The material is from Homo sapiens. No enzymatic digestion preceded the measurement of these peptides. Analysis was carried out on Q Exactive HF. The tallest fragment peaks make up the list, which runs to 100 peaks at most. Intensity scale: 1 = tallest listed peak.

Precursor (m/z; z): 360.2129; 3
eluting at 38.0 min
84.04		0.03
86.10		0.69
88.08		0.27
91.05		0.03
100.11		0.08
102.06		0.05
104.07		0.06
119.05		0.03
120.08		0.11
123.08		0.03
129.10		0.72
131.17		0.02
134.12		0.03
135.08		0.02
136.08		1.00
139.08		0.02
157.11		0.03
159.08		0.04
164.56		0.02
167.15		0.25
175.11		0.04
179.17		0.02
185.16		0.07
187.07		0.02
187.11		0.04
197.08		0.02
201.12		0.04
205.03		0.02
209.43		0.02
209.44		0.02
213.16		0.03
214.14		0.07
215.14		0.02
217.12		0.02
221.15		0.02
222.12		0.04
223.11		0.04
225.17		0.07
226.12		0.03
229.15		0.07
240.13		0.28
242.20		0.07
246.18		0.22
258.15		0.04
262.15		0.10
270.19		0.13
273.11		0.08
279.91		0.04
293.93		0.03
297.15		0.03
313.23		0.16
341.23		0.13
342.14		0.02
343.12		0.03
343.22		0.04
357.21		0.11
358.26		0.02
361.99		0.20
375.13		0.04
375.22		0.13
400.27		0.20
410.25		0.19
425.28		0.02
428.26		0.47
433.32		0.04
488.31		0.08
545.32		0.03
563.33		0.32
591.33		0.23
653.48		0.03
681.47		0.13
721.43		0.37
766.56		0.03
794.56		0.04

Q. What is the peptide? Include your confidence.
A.
- RLASYLEKV [high, 99%]

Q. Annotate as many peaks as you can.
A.
mz,ion
136.08,imm(Y)
86.10,imm(L/I)
428.26,b4
563.33,a5
240.13,int. EK-H2O
591.33,b5
246.18,y2
400.27,a4
410.25,b4-H2O
313.23,a3
341.23,b3
270.19,b2
375.22,y3
357.21,y3-H2O
488.31,y4
242.20,a2
229.15,y2-NH3
102.06,imm(E)
258.15,int. EK
159.08,int. AS
84.04,imm(E-H2O)

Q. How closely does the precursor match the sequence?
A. Expected m/z 360.2134; deviation -1.3 ppm.

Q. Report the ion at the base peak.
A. The peak at m/z 136.08 is assigned to imm(Y), which represents the immonium ion of tyrosine.